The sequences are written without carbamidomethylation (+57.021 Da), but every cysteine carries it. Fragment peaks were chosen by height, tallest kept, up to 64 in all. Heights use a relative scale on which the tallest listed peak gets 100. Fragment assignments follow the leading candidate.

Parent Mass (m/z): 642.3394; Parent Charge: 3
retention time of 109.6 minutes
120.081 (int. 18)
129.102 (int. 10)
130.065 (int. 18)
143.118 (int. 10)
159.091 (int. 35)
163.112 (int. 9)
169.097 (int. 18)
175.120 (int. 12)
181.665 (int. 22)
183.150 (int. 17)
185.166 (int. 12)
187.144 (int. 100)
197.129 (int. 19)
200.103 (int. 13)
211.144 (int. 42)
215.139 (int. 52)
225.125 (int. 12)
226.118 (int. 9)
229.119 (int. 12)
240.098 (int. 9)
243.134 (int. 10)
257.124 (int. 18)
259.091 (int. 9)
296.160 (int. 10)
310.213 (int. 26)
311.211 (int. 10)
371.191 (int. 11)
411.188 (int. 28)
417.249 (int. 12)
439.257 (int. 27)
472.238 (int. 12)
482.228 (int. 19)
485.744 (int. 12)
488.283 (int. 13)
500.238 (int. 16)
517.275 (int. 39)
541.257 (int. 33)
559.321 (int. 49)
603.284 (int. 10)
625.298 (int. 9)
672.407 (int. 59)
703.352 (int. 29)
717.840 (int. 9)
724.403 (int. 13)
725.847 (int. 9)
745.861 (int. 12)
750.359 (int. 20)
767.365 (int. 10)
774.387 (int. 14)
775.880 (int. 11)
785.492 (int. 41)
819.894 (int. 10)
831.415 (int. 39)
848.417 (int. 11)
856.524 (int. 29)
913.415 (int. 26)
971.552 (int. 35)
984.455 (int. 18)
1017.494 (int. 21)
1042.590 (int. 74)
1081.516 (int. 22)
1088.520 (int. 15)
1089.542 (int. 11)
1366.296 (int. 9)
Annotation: 175.12 = y1 +R, 517.28 = y5, 703.35 = y6 +W, 774.39 = y7 +A, 831.42 = y8 +G, 1017.49 = y9 +W, 1088.52 = y10 +A, 200.10 = b2 +AQ, 257.12 = b3 +G, 724.40 = b8, 500.24 = y5-NH3, 240.10 = b3-NH3, 310.21 = LPV internal, 159.09 = W immonium
Sequences that fit:
- AQGLPVSAIAWGAWGEVGR - 0.99
Mods: none
Formula: C88H133N25O24
Calculated monoisotopic mass: 1923.9955 Da
Precursor error: +0.4 ppm
Matched intensity: 22%
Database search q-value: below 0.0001
Source protein: Probable multifunctional mycocerosic acid synthase membrane-associated Mas (mas, I6Y231)
Protein's organism: Mycobacterium tuberculosis
Observed mass: 1923.996 Da

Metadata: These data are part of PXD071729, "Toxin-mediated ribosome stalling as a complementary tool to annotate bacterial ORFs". Material from Mycobacterium tuberculosis H37Rv was analysed. Peptides were generated by digestion with trypsin. The mass spectrometer used for acquisition was Orbitrap Eclipse.